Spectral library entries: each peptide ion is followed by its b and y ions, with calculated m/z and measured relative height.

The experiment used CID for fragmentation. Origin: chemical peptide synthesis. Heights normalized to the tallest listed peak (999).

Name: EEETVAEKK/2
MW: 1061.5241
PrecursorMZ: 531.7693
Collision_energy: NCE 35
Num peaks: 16
259.092 210 b(2)
275.208 929 y(2)
388.135 86 b(3)
402.727 395 y(7)++
404.250 179 y(3)
467.248 703 y(8)++
475.287 999 y(4)
489.183 351 b(4)
574.356 366 y(5)
588.251 231 b(5)
659.288 364 b(6)
675.404 642 y(6)
788.331 233 b(7)
804.446 557 y(7)
916.426 115 b(8)
933.489 93 y(8)

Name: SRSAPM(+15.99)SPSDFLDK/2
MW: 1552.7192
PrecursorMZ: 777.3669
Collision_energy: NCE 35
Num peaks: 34
244.140 70 b(2)
262.140 182 y(2)
331.172 71 b(3)
367.169 29 b(7)++
375.224 146 y(3)
402.210 259 b(4)
415.695 32 b(8)++
459.211 38 b(9)++
499.262 51 b(5)
516.724 156 b(10)++
522.292 878 y(4)
528.239 71 y(9)++
576.766 67 y(10)++
590.259 167 b(11)++
612.284 86 y(11)++
637.319 142 y(5)
646.298 327 b(6)
655.800 45 y(12)++
704.314 222 b(13)++
724.351 182 y(6)
733.330 483 b(7)
821.404 252 y(7)
830.383 22 b(8)
908.436 211 y(8)
917.415 167 b(9)
1032.442 999 b(10)
1055.471 58 y(9)
1152.524 197 y(10)
1179.510 226 b(11)
1223.561 46 y(11)
1292.594 414 b(12)
1310.593 82 y(12)
1407.621 477 b(13)
1466.694 2 y(13)

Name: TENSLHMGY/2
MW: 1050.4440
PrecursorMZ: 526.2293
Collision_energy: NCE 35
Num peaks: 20
182.081 999 y(1)
231.098 380 b(2)
239.103 84 y(2)
254.105 33 y(4)++
345.140 582 b(3)
354.163 56 y(6)++
370.143 234 y(3)
407.182 165 b(7)++
411.184 159 y(7)++
432.173 138 b(4)
435.692 880 b(8)++
507.202 121 y(4)
545.257 83 b(5)
620.286 224 y(5)
682.315 176 b(6)
707.318 264 y(6)
813.356 145 b(7)
821.361 950 y(7)
870.377 799 b(8)
950.404 13 y(8)

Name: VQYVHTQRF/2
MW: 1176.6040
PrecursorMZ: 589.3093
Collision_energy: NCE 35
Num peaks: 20
228.134 12 b(2)
276.150 20 y(4)++
314.166 1 b(5)++
322.187 385 y(2)
344.680 11 y(5)++
391.198 76 b(3)
394.214 1 y(6)++
428.719 2 b(7)++
450.246 122 y(3)
475.746 25 y(7)++
490.266 11 b(4)
539.775 9 y(8)++
551.294 30 y(4)
627.325 5 b(5)
688.353 34 y(5)
728.373 55 b(6)
787.421 19 y(6)
856.431 999 b(7)
950.484 32 y(7)
1012.532 1 b(8)

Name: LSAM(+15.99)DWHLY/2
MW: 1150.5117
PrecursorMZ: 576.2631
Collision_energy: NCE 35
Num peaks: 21
182.081 80 y(1)
201.123 202 b(2)
272.160 31 b(3)
295.165 199 y(2)
367.169 67 y(5)++
419.196 171 b(4)
429.184 379 b(7)++
432.224 479 y(3)
440.687 95 y(6)++
476.205 999 y(7)++
485.726 670 b(8)++
519.721 374 y(8)++
534.223 597 b(5)
618.303 779 y(4)
720.302 165 b(6)
733.330 550 y(5)
857.361 356 b(7)
880.366 458 y(6)
951.403 963 y(7)
970.445 140 b(8)
1038.435 449 y(8)

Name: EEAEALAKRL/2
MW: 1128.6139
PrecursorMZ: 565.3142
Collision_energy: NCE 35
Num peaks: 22
259.092 83 b(2)
288.203 187 y(2)
300.713 5 y(5)++
330.130 63 b(3)
336.232 175 y(6)++
400.753 90 y(7)++
416.298 274 y(3)
436.272 999 y(8)++
459.172 56 b(4)
487.335 704 y(4)
499.767 844 b(9)++
500.793 281 y(9)++
530.209 63 b(5)
600.419 484 y(5)
643.293 64 b(6)
671.456 637 y(6)
714.330 66 b(7)
800.499 198 y(7)
842.425 11 b(8)
871.536 243 y(8)
998.527 5 b(9)
1000.579 4 y(9)

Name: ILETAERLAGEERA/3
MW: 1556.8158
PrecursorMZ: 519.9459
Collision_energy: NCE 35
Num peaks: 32
188.103 1 y(3)++
227.175 149 b(2)
246.156 5 y(2)
252.624 2 y(4)++
281.135 5 y(5)++
316.654 10 y(6)++
356.218 30 b(3)
373.196 5 y(7)++
375.199 27 y(3)
407.227 27 b(7)++
451.246 29 y(8)++
457.266 20 b(4)
463.769 76 b(8)++
499.287 111 b(9)++
504.241 19 y(4)
515.767 2 y(9)++
527.798 4 b(10)++
528.303 9 b(5)
551.286 97 y(10)++
561.263 159 y(5)
592.320 12 b(11)++
601.810 194 y(11)++
632.300 44 y(6)
657.345 140 b(6)
666.331 999 y(12)++
722.873 196 y(13)++
734.891 11 b(13)++
745.384 10 y(7)
813.446 12 b(7)
926.531 13 b(8)
997.568 2 b(9)
1054.589 1 b(10)

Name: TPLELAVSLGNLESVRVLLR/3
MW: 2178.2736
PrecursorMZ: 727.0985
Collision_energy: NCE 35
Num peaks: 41
288.203 6 y(2)
312.192 51 b(3)
378.266 11 y(6)++
401.287 14 y(3)
421.782 49 y(7)++
441.234 114 b(4)
486.303 29 y(8)++
500.355 25 y(4)
542.846 23 y(9)++
554.318 82 b(5)
599.867 82 y(10)++
625.356 105 b(6)
628.378 276 y(11)++
656.457 55 y(5)
684.920 293 y(12)++
755.525 11 y(6)
777.970 735 y(14)++
811.456 33 b(8)
813.489 999 y(15)++
840.470 23 b(16)++
842.557 37 y(7)
870.031 788 y(16)++
924.540 72 b(9)
934.552 627 y(17)++
946.546 20 b(18)++
971.600 15 y(8)
981.562 17 b(10)
991.094 361 y(18)++
1003.088 16 b(19)++
1039.620 24 y(19)++
1084.684 5 y(9)
1095.604 7 b(11)
1198.727 2 y(10)
1208.688 6 b(12)
1255.748 3 y(11)
1337.731 2 b(13)
1368.832 3 y(12)
1424.763 1 b(14)
1455.864 1 y(13)
1523.832 1 b(15)
1679.933 1 b(16)

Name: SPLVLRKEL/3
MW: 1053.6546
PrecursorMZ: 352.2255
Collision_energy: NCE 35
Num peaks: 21
132.102 7 y(1)
185.092 92 b(2)
195.123 1 y(3)++
261.145 2 y(2)
273.174 4 y(4)++
298.176 14 b(3)
329.716 33 y(5)++
333.719 22 b(6)++
379.250 137 y(6)++
389.239 2 y(3)
397.245 5 b(4)
435.792 999 y(7)++
462.287 39 b(8)++
484.319 435 y(8)++
510.329 1 b(5)
545.341 3 y(4)
658.425 12 y(5)
666.430 1 b(6)
757.493 7 y(6)
794.525 1 b(7)
870.577 1 y(7)

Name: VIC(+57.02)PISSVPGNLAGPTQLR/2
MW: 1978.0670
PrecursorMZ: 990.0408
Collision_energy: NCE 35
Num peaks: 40
288.203 3 y(2)
373.190 31 b(3)
416.262 8 y(3)
470.243 6 b(4)
485.277 6 y(9)++
517.309 4 y(4)
562.315 1 y(11)++
583.327 33 b(5)
614.362 50 y(5)
655.365 5 y(13)++
670.359 27 b(6)
671.383 173 y(6)
698.881 4 y(14)++
742.421 76 y(7)
755.423 7 y(15)++
757.391 30 b(7)
803.949 184 y(16)++
855.505 53 y(8)
856.460 218 b(8)
883.965 238 y(17)++
940.507 7 y(18)++
953.512 13 b(9)
969.548 16 y(9)
1010.534 4 b(10)
1026.569 23 y(10)
1123.622 999 y(11)
1124.577 569 b(11)
1222.690 63 y(12)
1237.661 33 b(12)
1308.698 66 b(13)
1309.722 105 y(13)
1365.719 19 b(14)
1396.754 77 y(14)
1462.772 1 b(15)
1509.838 5 y(15)
1563.820 3 b(16)
1606.891 60 y(16)
1691.879 5 b(17)
1766.922 3 y(17)
1804.963 11 b(18)